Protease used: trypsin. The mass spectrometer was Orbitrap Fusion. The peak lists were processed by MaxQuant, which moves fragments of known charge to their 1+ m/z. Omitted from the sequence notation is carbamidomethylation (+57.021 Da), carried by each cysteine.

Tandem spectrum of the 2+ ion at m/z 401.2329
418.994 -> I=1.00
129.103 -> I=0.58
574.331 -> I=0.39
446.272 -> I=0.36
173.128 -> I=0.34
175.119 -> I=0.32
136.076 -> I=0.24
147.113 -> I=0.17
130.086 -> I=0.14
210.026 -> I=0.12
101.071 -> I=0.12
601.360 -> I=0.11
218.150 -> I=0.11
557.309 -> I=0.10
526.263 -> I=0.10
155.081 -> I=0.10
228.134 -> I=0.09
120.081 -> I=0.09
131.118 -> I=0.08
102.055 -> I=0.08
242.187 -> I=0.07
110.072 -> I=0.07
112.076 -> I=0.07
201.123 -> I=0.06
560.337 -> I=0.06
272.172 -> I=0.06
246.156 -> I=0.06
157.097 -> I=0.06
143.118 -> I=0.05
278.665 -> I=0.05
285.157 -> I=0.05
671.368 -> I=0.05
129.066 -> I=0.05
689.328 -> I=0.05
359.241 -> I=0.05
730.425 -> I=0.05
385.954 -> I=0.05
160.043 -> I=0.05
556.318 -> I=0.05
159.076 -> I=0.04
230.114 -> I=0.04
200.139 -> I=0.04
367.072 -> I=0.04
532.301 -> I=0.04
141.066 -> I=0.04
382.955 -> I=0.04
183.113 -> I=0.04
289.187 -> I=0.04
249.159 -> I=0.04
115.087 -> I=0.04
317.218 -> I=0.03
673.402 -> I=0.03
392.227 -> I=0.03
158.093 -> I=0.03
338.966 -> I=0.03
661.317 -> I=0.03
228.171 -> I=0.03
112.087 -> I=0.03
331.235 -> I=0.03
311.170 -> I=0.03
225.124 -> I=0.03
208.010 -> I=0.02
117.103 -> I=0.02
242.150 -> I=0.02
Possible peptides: {"AGVQSIAR": "confident, 99%"}
Modifications: none | Formula: C33H60N12O11 | Calculated monoisotopic mass: 800.4505 Da | Intensity explained: 28% | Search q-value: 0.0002
Peak labels: y5 (574.331) | y4 (446.272) | y1 (175.119) | a2 (101.071) | y5-NH3 (557.309) | b3 (228.134) | y2 (246.156) | y5-H2O^2 (278.665) | internal-GVQ (285.157) | b2 (129.066) | y3 (359.241) | y7 (730.425) | a3 (200.139) | y6 (673.402) | p-H2O^2 (392.227) | y1-NH3 (158.093) | immonium R-NH3 (112.087)